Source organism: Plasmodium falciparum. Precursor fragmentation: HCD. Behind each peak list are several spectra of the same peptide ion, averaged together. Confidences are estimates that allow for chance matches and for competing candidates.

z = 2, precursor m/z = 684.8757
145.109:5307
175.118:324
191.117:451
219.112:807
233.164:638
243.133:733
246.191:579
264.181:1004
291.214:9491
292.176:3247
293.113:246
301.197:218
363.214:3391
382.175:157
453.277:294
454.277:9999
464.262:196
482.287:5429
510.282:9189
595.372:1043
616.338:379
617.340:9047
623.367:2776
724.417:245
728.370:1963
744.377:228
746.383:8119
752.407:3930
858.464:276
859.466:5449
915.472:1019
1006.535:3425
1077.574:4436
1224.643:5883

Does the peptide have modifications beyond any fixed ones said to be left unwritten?
Yes, report an iTRAQ 4-plex tag on the N-terminus and an iTRAQ 4-plex tag on K8.

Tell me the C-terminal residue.
It is lysine (K).

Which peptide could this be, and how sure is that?
1. [iTRAQ4plex]-FAFIEYYK[iTRAQ4plex] 99%

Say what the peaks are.
cleaved tag 145.11, int. AF-CO 191.12, int. AF 219.11, int. IE 243.13, a_1 264.18, y_1 291.21, b_1 292.18, int. EY 293.11, b_2 363.21, y_2 454.28, a_3 482.29, b_3 510.28, a_4 595.37, y_3 617.34, b_4 623.37, a_5 724.42, y_4-H2O 728.37, y_4 746.38, b_5 752.41, y_5 859.47, b_6 915.47, y_6 1006.54, y_7 1077.57

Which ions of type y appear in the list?
y1, y2, y3, y4, y5, y6 and y7.

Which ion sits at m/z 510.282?
At m/z 510.282: b_3, corresponding to the first 3 residues (FAF), charge 1+.